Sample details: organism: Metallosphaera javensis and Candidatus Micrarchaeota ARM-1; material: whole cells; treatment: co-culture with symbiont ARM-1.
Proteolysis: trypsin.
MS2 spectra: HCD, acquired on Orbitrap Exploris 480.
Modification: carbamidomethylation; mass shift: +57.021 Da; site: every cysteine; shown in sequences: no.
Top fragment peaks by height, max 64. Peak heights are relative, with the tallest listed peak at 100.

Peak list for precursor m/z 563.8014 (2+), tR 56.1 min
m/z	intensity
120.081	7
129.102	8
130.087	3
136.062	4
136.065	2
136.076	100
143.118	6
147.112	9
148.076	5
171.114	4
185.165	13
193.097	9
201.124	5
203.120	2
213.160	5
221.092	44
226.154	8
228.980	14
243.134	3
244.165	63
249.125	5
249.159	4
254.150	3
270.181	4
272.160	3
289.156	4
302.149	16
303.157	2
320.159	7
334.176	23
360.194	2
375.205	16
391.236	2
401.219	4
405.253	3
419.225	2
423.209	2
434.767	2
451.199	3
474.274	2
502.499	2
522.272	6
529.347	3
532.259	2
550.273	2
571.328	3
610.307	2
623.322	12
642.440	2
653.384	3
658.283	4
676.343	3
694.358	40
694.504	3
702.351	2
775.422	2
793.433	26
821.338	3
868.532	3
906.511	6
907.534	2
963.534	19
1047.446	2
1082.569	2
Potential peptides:
* YGLVATFMPK - 0.99
Modified residues: none; Molecular formula: C54H83N11O13S; Monoisotopic mass: 1125.5893 Da; Precursor error: -0.9 ppm; Bonds covered: 9 of 9; Residues the ladder does not order: none
Ions assigned:
| m/z | ion |
|---|---|
| 147.112 | y1 |
| 244.165 | y2 |
| 375.205 | y3 |
| 522.272 | y4 |
| 623.322 | y5 |
| 694.358 | y6 |
| 793.433 | y7 |
| 906.511 | y8 |
| 963.534 | y9 |
| 221.092 | b2 |
| 334.176 | b3 |
| 129.102 | y1-H2O |
| 130.087 | y1-NH3 |
| 226.154 | y2-H2O |
| 303.157 | y5-H2O++ |
| 676.343 | y6-H2O |
| 775.422 | y7-H2O |
| 193.097 | a2 |
| 143.118 | internal-GL-CO |
| 171.114 | internal-GL |
| 185.165 | internal-LV-CO |
| 213.160 | internal-LV |
| 249.125 | internal-TF |
| 254.150 | internal-VAT-H2O |
| 270.181 | internal-GLV |
| 272.160 | internal-VAT |
| 302.149 | internal-ATF-H2O |
| 320.159 | internal-ATF |
| 419.225 | internal-VATF |
| 451.199 | internal-ATFM |
| 120.081 | immonium F |
| 136.076 | immonium Y |